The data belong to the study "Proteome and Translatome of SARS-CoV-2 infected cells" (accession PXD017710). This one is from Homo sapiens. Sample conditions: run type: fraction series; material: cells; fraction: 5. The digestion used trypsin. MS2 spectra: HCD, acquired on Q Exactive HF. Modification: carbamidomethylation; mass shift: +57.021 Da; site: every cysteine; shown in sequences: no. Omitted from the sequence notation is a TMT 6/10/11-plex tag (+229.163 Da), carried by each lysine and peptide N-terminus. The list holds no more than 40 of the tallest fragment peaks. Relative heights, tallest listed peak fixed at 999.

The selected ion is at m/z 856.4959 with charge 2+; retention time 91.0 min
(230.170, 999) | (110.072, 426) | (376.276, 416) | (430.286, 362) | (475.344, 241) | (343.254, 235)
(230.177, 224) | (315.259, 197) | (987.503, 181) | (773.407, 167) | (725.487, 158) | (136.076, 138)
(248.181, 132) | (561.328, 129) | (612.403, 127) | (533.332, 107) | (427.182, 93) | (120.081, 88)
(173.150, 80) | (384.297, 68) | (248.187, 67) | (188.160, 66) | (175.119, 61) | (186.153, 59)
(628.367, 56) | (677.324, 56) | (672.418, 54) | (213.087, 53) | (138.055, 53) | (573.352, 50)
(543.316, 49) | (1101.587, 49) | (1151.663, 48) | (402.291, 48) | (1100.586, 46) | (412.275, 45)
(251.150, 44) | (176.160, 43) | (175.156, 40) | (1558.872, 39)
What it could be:
  ISMPDVDLHVK: 99%
Mods: only the fixed ones; Elemental formula: C71[13C]8H132N16[15N]2O21S; Calculated mass: 1710.9744 Da; Taxon: Homo sapiens; Precursor neutral mass: 1710.977 Da; Order taken from the database: P4-D5, V6-D7
Ions assigned:
230.170,whole tag
110.072,imm. H
376.276,y1
430.286,b2
475.344,y2
343.254,b1
315.259,a1
987.503,b7
773.407,b5
725.487,y4
561.328,b3
612.403,y3
533.332,a3
427.182,internal-PDVD
677.324,internal-PDVDLH
213.087,internal-PD
543.316,b3-H2O
1101.587,b8 M+1
1151.663,y8
402.291,a2
1100.586,b8
412.275,b2-H2O
251.150,internal-LH